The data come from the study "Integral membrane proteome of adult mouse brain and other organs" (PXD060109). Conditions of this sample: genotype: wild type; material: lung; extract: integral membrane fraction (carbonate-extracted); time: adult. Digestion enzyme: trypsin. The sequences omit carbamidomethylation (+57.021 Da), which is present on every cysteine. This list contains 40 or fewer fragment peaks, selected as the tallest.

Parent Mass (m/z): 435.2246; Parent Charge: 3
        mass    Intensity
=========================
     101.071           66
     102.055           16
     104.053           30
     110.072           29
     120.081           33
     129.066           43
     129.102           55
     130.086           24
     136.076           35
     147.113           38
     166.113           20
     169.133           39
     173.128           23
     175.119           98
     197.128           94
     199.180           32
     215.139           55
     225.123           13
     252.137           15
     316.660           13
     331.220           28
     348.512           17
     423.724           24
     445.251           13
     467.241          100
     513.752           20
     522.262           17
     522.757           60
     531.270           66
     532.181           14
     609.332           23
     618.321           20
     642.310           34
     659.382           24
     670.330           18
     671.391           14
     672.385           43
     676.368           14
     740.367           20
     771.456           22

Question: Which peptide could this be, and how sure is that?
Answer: EIQSTLEGDRR (prob. 99%)

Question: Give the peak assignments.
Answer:
175.119	y1
331.220	y2
166.113	y2 2+
252.137	y4 2+
316.660	y5 2+
423.724	y7 2+
467.241	y8 2+
531.270	y9 2+
522.262	y9-H2O 2+
522.757	y9-NH3 2+
225.123	b2-H2O
102.055	a1
215.139	a2
101.071	immonium Q

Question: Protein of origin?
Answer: LLGL scribble cell polarity complex component 2 (Llgl2, Q3TJ91), residues 995 to 1005.

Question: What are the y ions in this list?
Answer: y1, y2, y4, y5, y7, y8 and y9.